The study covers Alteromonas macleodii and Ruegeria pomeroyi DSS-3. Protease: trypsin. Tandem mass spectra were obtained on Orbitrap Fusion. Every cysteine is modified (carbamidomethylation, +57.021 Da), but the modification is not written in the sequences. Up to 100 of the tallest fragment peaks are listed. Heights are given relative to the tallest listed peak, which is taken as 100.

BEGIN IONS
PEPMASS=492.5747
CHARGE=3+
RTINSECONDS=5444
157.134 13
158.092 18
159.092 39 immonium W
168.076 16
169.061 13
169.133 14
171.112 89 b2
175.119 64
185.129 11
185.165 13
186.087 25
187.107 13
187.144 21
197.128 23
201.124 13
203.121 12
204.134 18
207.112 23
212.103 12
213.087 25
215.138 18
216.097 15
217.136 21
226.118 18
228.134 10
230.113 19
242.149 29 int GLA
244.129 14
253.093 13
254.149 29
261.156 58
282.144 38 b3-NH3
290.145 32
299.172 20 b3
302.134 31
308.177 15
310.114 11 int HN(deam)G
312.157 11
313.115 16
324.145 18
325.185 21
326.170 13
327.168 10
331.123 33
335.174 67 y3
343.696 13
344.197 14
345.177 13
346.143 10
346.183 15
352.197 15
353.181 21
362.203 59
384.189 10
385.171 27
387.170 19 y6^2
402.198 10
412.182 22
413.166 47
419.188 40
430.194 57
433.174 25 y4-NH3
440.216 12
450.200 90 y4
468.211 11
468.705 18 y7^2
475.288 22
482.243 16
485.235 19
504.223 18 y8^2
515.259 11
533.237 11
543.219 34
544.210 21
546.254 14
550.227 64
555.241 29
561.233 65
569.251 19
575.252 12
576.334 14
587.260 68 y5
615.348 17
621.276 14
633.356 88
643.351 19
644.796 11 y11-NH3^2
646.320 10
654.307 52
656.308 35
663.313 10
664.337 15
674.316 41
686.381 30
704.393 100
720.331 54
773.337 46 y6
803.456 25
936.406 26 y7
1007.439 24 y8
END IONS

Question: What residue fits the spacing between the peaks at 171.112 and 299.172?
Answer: The interval measures 128.060 and matches glutamine (Q), residue mass 128.059.

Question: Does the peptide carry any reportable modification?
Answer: Yes. Present: deamidation on N10.

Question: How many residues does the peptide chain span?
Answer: It has 13 residues.

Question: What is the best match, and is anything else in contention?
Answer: GLQGLAYWHN(deam)GMK
Match confidence: 98%

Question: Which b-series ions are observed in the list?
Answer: b2 and b3.

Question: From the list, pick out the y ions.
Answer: y3, y4, y5, y6, y7 and y8.

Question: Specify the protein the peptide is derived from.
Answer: TRAP transporter solute receptor, DctP family (SPO2628, Q5LQ68, Ruegeria pomeroyi), residues 140 to 152.